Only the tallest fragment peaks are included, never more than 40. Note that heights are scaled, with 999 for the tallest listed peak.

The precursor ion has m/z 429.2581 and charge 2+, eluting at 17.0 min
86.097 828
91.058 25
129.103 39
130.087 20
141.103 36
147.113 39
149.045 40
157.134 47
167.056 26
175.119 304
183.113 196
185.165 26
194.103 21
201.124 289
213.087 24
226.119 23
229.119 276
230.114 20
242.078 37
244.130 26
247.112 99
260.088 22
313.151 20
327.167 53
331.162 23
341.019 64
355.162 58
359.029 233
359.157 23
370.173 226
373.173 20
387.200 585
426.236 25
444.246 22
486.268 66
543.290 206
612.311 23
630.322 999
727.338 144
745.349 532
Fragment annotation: none
Sequence: unassigned
Precursor neutral mass: 856.502 Da

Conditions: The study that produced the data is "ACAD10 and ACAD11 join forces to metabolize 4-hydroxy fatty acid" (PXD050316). Material from Homo sapiens was analysed. HA/SBP-tagged ACAD10 affinity-purified from HepG2 lysate with anti-HA or streptavidin beads; S-Trap digestion with trypsin/LysC; nano-LC reversed-phase C18 gradient; Orbitrap Fusion Lumos DDA with HCD, Orbitrap MS1/MS2; Proteome Discoverer Sequest search. Protein digestion was performed with trypsin. The peptide ions were fragmented by HCD; the mass spectrometer was Orbitrap Fusion Lumos.